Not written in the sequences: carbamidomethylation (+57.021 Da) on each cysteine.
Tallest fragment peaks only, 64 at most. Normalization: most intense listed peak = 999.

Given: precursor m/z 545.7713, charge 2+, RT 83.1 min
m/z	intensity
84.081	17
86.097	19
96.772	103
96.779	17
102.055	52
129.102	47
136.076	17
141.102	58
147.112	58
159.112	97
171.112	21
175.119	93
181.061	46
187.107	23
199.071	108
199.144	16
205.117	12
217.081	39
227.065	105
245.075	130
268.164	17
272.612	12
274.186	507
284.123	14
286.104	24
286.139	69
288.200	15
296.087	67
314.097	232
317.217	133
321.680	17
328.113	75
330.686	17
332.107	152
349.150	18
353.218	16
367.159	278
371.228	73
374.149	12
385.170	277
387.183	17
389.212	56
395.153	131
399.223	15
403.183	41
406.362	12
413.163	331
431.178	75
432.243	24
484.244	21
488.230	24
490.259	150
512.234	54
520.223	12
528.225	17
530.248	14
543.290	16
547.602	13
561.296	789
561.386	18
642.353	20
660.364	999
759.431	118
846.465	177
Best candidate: EDSVVATDVR
Confidence: 99%
Elemental formula: C44H75N13O19
Calculated monoisotopic mass: 1089.5302 Da
Error: -2.0 ppm
Cleavages seen: 8 of 9
Measured neutral mass: 1089.528 Da
Stretches of unproven order: E1-D2
Labelled peaks: a_1 102.055, SV-CO internal 159.112, VA internal 171.112, y_1 175.119, SV internal 187.107, VV internal 199.144, a_2 217.081, b_2-H2O 227.065, b_2 245.075, y_2 274.186, b_3-H2O 314.097, y_6-H2O++ 321.680, y_6++ 330.686, b_3 332.107, VVAT internal 371.228, VATD internal 387.183, y_3 389.212, a_4 403.183, b_4-H2O 413.163, b_4 431.178, y_4 490.259, b_5-H2O 512.234, b_5 530.248, y_5-H2O 543.290, y_5 561.296, y_6-H2O 642.353, y_6 660.364, y_7 759.431, y_8 846.465

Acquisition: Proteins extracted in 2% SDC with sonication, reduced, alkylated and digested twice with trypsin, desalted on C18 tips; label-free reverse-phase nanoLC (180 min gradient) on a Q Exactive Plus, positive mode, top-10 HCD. Sample details: organism: Synechococcus; treatment: cyanophage infection. The digesting enzyme was trypsin. How were the ions fragmented? By HCD.